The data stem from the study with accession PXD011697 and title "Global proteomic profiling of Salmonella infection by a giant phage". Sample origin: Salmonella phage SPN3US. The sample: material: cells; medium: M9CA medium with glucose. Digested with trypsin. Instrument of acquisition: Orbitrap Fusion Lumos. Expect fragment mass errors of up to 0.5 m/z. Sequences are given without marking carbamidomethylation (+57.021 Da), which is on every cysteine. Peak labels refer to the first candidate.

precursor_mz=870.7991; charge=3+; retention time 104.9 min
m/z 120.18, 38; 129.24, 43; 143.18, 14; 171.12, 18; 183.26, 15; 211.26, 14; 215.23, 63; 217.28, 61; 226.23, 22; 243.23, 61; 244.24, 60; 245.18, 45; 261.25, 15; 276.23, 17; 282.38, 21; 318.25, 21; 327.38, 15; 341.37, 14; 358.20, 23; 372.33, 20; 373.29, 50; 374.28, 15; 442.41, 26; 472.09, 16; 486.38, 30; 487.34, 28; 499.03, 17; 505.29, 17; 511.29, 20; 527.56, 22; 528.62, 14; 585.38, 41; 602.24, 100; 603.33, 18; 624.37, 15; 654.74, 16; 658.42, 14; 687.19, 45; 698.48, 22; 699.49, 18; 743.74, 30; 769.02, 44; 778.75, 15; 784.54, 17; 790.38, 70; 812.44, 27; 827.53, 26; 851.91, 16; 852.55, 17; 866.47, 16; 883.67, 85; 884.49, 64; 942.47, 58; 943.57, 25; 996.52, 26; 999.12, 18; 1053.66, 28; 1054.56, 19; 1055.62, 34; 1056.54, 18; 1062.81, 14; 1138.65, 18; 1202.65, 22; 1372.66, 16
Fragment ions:
y2	244.24
y3	372.33
y4	486.38
y5	585.38
y6	698.48
y7	827.53
y8	942.47
y8²⁺	472.09
y9	1055.62
y10	1202.65
y11²⁺	658.42
y12	1372.66
y12²⁺	687.19
y13²⁺	743.74
y19²⁺	1062.81
y21³⁺	790.38
b2	243.23
y1-H2O	129.24
y2-H2O	226.23
y19-H2O²⁺	1053.66
b16-H2O²⁺	883.67
a2	215.23
b14²⁺ or y14²⁺	778.75
imm. F	120.18
y8 iso1	943.57
y9 iso1	1056.54
Rank 1: LEPFQNDPLAIGIM[+15.9949]LDELVNKPK
Match confidence: confident, 99%
Molecular formula: C118H192N28O36S
Matched intensity: 49%
Bond coverage: 14 of 22
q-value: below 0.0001
Protein's organism: Salmonella phage
Neutral mass: 2609.375 Da
Residues the ladder does not order: L1-E2, P3-F4, Q5-A10, P22-K23